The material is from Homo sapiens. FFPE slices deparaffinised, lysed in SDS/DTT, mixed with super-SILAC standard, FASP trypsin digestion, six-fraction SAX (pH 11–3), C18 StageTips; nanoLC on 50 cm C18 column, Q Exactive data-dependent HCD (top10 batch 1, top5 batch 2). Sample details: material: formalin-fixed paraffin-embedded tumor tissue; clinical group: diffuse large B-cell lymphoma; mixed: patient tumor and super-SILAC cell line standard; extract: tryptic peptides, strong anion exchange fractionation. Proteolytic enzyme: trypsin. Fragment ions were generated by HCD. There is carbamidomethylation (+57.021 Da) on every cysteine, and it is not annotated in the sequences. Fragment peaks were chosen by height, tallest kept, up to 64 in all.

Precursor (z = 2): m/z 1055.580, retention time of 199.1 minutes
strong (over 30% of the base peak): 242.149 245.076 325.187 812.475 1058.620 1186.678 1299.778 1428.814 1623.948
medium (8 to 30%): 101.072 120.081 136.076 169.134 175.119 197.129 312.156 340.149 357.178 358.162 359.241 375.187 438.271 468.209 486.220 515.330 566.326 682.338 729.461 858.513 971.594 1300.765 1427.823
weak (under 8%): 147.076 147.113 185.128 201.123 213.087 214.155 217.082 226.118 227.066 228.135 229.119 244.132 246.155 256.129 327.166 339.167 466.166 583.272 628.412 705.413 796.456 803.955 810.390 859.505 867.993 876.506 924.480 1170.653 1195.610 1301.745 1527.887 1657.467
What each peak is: 175.119 is y1 | 246.155 is y2 | 359.241 is y3 | 515.330 is y5 | 628.412 is y6 | 729.461 is y7 | 858.513 is y8 | 971.594 is y9 | 1058.620 is y10 | 1186.678 is y11 | 1299.778 is y12 | 1427.823 is y13 | 1623.948 is y15 | 812.475 is y15²⁺ | 876.506 is y16²⁺ | 245.076 is b2 | 358.162 is b3 | 486.220 is b4 | 583.272 is b5 | 682.338 is b6 | 810.390 is b7 | 705.413 is y13-H2O²⁺ | 803.955 is y15-NH3²⁺ | 867.993 is y16-NH3²⁺ | 227.066 is b2-H2O | 340.149 is b3-H2O | 468.209 is b4-H2O | 217.082 is a2 | 169.134 is internal-PV-CO | 185.128 is internal-LA | 197.129 is internal-PV | 201.123 is internal-SL | 214.155 is internal-LQ-CO | 226.118 is internal-QP | 228.135 is internal-VQ | 229.119 is internal-DL | 242.149 is internal-LQ | 325.187 is internal-QPV | 357.178 is internal-DLQ | 438.271 is internal-LQPV | 566.326 is internal-PVQIQ | 101.072 is Imm-Q | 1428.814 is y13+i
What it could be:
  EDLQPVQIQSLETLGVLAR via the M+1 peak (90%)
Chemical formula: C92H157N25O31; Monoisotopic mass: 2108.1477 Da; Matched intensity: 83%; From protein: Importin-4 (IPO4, Q8TEX9); Protein positions: 535-553